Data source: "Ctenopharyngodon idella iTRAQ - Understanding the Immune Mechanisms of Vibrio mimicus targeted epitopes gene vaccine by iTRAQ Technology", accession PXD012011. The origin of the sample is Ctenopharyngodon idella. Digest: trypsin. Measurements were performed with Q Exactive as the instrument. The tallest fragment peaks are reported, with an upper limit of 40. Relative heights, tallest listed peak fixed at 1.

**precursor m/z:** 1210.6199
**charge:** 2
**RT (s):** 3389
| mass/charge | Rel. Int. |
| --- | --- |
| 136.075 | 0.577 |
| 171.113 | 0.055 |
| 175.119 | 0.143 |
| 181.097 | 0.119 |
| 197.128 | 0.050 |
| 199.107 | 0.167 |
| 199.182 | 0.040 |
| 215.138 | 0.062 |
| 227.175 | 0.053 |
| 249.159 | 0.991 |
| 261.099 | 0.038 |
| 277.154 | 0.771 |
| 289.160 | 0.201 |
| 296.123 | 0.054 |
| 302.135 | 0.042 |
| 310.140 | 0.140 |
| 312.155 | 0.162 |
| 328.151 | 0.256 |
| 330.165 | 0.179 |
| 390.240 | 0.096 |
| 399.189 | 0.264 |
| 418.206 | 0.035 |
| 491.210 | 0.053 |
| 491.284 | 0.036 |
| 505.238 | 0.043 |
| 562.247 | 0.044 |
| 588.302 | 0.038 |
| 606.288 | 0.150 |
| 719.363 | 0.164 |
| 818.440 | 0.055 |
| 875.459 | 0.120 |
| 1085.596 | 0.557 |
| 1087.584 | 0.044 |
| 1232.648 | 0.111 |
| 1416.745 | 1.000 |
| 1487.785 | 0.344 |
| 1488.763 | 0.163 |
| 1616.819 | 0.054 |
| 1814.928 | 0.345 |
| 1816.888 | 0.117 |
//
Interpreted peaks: 1416.745 (y13); 249.159 (a2); 277.154 (b2); 136.075 (imm. Y); 1085.596 (y10); 1814.928 (b17); 1487.785 (y14); 399.189 (internal-PTEA); 328.151 (internal-PTE); 289.160 (y2); 330.165 (internal-LTD); 199.107 (internal-PT); 719.363 (y6); 312.155 (internal-LTD-H2O); 606.288 (y5); 175.119 (y1); 310.140 (internal-PTE-H2O); 875.459 (y8); 181.097 (internal-PT-H2O); 1232.648 (y11); 390.240 (b3); 215.138 (internal-LT); 171.113 (internal-LG); 818.440 (y7); 1616.819 (y15); 227.175 (internal-IL); 197.128 (internal-LT-H2O); 505.238 (y4); 302.135 (internal-TEA); 199.182 (internal-IL-CO); 588.302 (b5-H2O); 491.284 (b4); 418.206 (y3)
Assignment: YILTDPTEAPSFPLGVLTSENR
Posterior probability: 99%
Formula: C109H170N26O36
Monoisotopic mass: 2419.2271 Da
Precursor error: -0.8 ppm
Matched intensity: 94%
Bonds covered: 16 of 21
Protein's organism: Ctenopharyngodon idella
Neutral mass: 2419.225 Da